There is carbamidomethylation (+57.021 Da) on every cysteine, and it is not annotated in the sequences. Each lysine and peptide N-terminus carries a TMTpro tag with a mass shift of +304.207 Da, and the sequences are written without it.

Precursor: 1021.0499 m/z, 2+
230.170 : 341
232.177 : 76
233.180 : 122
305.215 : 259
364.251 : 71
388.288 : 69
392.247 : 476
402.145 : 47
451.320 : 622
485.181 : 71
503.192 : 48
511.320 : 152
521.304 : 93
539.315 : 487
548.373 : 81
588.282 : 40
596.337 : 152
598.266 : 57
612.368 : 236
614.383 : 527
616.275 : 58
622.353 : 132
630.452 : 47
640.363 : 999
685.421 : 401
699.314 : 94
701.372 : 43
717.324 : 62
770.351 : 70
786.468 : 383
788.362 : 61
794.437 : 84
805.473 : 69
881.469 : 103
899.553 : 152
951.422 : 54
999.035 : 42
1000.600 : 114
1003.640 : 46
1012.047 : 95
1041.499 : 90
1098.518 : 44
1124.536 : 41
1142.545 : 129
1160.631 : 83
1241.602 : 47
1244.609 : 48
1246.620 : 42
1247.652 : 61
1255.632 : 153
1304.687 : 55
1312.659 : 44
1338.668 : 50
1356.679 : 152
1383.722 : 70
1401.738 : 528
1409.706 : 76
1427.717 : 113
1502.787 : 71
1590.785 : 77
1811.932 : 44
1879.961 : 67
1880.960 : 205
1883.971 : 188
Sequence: SFTPGSCTLTAYK
Match confidence: 99%
Molecular formula: C79[13C]14H147N17[15N]4O27S | Theoretical neutral mass: 2040.0847 Da | Precursor error: +0.3 ppm | Explained intensity: 76% | Bond coverage: 12 of 12 | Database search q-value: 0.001 | Organism: Homo sapiens | Residues whose order the peaks leave open: none
Peak identities: 640.36 [b3] | 451.32 [y1] | 1401.74 [y10] | 614.38 [y2] | 539.32 [b2] | 392.25 [b1] | 685.42 [y3] | 786.47 [y4] | 305.22 [tag ion] | 612.37 [a3] | 1255.63 [b9] | 511.32 [a2] | 899.55 [y5] | 1356.68 [b10] | 622.35 [b3-18] | 1142.55 [b8] | 1000.60 [y6] | 1427.72 [b11] | 881.47 [b6] | 1012.05 [parent-18^2] | 521.30 [b2-18] | 1041.50 [b7] | 794.44 [b5] | 1160.63 [y7] | 1590.79 [b12] | 1409.71 [b11-18] | 364.25 [a1] | 1502.79 [y11] | 1383.72 [y10-18] | 1247.65 [y8] | 616.28 [int. PGSCTL] | 1304.69 [y9] | 1338.67 [b10-18] | 503.19 [int. PGSCT] | 402.15 [int. PGSC] | 701.37 [y10^2] | 1124.54 [b8-18]

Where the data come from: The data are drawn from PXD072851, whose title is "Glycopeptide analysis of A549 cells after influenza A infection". Enzymatic digestion was performed using trypsin. Frag. method: HCD.